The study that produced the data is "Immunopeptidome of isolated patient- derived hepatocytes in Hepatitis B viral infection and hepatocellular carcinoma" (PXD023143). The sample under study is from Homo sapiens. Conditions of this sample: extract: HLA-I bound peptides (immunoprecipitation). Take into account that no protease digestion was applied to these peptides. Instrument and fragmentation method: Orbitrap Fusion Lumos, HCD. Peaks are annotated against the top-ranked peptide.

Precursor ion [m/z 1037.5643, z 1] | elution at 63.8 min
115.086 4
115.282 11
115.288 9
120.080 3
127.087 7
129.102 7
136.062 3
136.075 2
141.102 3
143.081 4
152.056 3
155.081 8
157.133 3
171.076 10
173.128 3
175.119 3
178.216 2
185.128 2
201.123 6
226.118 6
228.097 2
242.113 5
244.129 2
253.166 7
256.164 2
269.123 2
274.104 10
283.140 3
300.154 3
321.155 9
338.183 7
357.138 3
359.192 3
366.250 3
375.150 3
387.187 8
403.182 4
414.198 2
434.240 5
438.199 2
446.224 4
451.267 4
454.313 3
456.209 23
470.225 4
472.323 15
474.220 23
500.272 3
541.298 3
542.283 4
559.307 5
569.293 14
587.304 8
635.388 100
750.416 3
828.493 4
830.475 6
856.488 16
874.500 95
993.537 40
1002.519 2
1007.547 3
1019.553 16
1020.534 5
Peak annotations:
mz,ion
338.183,y_2
451.267,y_3
635.388,y_5
750.416,y_6
201.123,b_2
403.182,b_4
474.220,b_5
587.304,b_6
856.488,b_8
456.209,b_5-H2O
569.293,b_6-H2O
173.128,a_2
446.224,a_5
559.307,a_6
828.493,a_8
1019.553,prec-H2O
1020.534,prec-NH3
274.104,int. SDA
300.154,int. DAI
387.187,int. SDAI
454.313,int. AILR
136.075,immonium Y
Top candidate: TVSDAILRY, 0.99
Mods: none; Chemical formula: C46H76N12O15; Bond coverage: 7 of 8; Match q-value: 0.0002; Protein: Sorting nexin-11 (SNX11, Q9Y5W9); Protein positions: 146-154; Order not shown by the fragments: T1-V2